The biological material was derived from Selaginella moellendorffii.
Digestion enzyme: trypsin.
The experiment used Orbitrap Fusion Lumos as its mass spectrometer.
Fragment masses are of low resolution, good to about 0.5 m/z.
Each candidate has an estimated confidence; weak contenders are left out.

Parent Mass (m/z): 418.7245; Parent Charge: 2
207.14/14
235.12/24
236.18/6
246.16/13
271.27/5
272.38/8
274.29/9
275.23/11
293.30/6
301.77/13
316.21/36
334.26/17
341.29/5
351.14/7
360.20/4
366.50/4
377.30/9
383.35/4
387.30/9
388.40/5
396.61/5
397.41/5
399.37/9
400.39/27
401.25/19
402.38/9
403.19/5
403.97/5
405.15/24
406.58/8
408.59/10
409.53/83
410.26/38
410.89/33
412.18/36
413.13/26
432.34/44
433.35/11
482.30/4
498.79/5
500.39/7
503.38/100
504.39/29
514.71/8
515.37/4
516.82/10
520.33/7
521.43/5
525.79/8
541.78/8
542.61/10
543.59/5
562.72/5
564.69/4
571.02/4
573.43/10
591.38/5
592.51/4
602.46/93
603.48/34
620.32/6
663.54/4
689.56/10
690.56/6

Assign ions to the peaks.
m/z 246.16: y2
m/z 432.34: y3
m/z 503.38: y4
m/z 602.46: y5
m/z 301.77: y5²⁺
m/z 689.56: y6
m/z 235.12: b2
m/z 334.26: b3
m/z 405.15: b4
m/z 591.38: b5
m/z 316.21: b3-H2O
m/z 387.30: b4-H2O
m/z 573.43: b5-H2O
m/z 207.14: a2
m/z 409.53: parent-H2O²⁺
m/z 433.35: y3 13C
m/z 504.39: y4 13C
m/z 603.48: y5 13C
m/z 690.56: y6 13C

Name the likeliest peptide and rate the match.
* FSVAWAR, 99%

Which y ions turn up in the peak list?
y2, y3, y4, y5 and y6.

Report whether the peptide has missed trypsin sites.
The peptide contains none.

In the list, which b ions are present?
b2, b3, b4 and b5.

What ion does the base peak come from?
Identity of m/z 503.38: y4 - the last 4 residues (AWAR), charge 1+.